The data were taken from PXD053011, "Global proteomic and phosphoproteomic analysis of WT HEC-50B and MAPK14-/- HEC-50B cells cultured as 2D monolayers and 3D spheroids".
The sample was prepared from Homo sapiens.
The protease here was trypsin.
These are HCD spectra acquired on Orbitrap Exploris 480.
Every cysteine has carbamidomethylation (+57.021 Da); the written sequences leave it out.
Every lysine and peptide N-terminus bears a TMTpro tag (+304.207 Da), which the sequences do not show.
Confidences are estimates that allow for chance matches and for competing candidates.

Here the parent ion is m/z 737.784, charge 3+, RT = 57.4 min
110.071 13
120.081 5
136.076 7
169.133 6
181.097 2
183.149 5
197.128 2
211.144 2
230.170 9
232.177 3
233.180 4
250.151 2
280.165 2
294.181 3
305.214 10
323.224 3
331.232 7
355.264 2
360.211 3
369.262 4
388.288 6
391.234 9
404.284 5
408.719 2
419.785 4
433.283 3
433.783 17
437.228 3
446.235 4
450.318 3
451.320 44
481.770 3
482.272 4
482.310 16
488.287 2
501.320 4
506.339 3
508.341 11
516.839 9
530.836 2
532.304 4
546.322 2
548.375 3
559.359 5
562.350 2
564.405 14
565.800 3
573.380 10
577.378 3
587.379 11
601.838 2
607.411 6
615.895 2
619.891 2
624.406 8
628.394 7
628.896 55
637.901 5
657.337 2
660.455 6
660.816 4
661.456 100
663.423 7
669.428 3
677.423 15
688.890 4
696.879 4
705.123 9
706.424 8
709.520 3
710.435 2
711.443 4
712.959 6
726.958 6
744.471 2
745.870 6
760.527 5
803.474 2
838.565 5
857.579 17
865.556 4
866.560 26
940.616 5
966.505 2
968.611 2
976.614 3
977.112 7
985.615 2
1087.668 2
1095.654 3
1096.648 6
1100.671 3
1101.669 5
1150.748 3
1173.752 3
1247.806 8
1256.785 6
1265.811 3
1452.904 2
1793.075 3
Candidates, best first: {"KEPPLT[Phospho]PVPLK": "confident"}
PTMs: phosphorylation on T6; Chemical formula: C82[13C]21H175N16[15N]6O27P; Monoisotopic mass: 2210.3261 Da; Explained intensity: 59%; Protein's organism: Homo sapiens; Measured neutral mass: 2210.330 Da; Order not fixed by the main ion series: none
Assigned peaks: [(661.456, "y3"), (628.896, "b6-H3PO4++"), (451.320, "y1"), (866.560, "b2"), (857.579, "y5"), (433.783, "b2++"), (482.310, "b3++"), (677.423, "b7-H3PO4++"), (564.405, "y2"), (587.379, "b5++"), (305.214, "intact tag"), (705.123, "p-H3PO4+++"), (624.406, "y9-H3PO4++"), (1247.806, "y9-H3PO4"), (331.232, "y3++"), (726.958, "b8-H3PO4++"), (169.133, "int(PV-CO)"), (1256.785, "b6-H3PO4"), (760.527, "y4"), (940.616, "y6-H3PO4"), (183.149, "int(PL-CO)"), (838.565, "a2"), (369.262, "b1++"), (294.181, "int(PVP)"), (709.520, "a1"), (1150.748, "y8-H3PO4"), (1173.752, "b5"), (530.836, "b4++"), (211.144, "int(PL)"), (197.128, "int(PV)"), (1452.904, "b8-H3PO4")]